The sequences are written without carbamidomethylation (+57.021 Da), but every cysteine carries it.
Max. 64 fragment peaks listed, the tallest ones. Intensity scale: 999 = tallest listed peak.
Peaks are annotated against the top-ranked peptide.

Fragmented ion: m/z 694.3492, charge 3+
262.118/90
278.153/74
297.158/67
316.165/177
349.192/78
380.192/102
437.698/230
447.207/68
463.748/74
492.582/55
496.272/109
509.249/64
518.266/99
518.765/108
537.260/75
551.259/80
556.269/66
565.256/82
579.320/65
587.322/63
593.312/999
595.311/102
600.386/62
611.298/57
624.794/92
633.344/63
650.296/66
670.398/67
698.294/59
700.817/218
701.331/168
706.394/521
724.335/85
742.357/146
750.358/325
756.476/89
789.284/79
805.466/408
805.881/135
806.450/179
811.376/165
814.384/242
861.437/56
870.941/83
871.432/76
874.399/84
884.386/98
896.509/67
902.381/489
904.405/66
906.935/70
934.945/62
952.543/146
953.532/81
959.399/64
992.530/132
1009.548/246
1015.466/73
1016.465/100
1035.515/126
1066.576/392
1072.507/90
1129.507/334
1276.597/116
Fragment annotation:
- 278.153: y2+
- 349.192: y3+
- 593.312: y5+
- 297.158: y5++
- 706.394: y6+
- 805.466: y7+
- 952.543: y8+
- 1009.548: y9+
- 1066.576: y10+
- 742.357: b7+
- 902.381: b8+
- 1015.466: b9+
- 1072.507: b10+
- 1129.507: b11+
- 565.256: b11++
- 1276.597: b12+
- 992.530: y9-NH3+
- 724.335: b7-H2O+
- 884.386: b8-H2O+
- 262.118: internal GGF
- 316.165: internal PFA
- 447.207: internal PFAM
Best hit: IGFHTDACLGGFVLPFAMK 99%
Mods: only the fixed ones | Share of listed intensity explained: 53% | Bond coverage: 10 of 18 | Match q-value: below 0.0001 | From protein: Sphingosine-1-phosphate lyase (BHS09_13845, A0AAE6FZ65) | Location: 270-288 | Organism: Myxococcus xanthus | Order not fixed by the main ion series: I1-A7, P15-F16, M18-K19

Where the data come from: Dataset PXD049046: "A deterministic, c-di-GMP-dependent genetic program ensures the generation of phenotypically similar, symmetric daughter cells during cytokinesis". Sample organism: Myxococcus xanthus. Cleaved with trypsin. Note that the data were acquired on Orbitrap Exploris 480 with HCD fragmentation.